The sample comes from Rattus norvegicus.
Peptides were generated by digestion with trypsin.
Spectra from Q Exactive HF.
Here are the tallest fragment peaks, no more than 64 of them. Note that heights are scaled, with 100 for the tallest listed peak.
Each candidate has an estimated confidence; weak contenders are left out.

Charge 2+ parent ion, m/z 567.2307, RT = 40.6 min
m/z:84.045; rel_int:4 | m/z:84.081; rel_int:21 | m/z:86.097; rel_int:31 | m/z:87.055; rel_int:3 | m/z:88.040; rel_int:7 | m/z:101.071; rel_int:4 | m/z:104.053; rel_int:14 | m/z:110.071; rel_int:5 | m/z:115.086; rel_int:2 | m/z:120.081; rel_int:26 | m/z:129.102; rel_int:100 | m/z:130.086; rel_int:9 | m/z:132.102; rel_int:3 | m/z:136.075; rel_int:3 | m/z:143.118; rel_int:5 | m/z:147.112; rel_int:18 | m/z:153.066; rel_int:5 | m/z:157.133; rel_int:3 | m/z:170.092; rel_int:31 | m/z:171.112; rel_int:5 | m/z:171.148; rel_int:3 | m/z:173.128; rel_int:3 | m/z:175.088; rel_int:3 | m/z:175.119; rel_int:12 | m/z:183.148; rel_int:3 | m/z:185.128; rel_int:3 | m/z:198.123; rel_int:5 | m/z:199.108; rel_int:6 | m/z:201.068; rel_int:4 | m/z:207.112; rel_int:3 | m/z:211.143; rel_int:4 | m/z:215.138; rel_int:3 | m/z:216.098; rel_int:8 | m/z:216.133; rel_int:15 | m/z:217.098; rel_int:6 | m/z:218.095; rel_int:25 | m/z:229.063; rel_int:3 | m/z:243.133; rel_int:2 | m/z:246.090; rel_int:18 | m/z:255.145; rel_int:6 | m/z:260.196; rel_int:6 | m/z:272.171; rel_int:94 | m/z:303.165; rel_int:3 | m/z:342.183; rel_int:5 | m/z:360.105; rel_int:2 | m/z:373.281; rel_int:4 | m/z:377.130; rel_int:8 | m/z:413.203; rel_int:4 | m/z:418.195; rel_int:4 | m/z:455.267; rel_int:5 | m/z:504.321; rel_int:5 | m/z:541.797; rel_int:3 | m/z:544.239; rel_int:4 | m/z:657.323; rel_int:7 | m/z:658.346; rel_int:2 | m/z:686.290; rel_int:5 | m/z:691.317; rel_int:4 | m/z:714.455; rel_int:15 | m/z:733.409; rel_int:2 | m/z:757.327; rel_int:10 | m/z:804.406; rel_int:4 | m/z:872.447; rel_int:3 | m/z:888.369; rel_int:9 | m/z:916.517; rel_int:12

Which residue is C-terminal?
Arginine (R)

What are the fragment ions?
- y1 +R, 175.119
- y2 +P, 272.171
- y5 +AC[Nethylmaleimide]D, 686.290
- y6 +A, 757.327
- y7 +M, 888.369
- b2 +NM, 246.090
- b3 +M, 377.130
- y2-NH3, 255.145
- b2-NH3, 229.063
- b3-NH3, 360.105
- a1, 87.055
- a2, 218.095
- imm. D, 88.040
- imm. M, 104.053

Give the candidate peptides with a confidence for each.
NMMAAC[Nethylmaleimide]DPR - very strong
Likely co-fragmented peptide: SKSDPIMLLK, 2+, precursor 566.33. Ions: y1 147.112, b2 216.133, y2 260.196, b3 303.165, y3 373.281, b4 418.195, y4 504.321, y6 714.455, b8 872.447, y8 916.517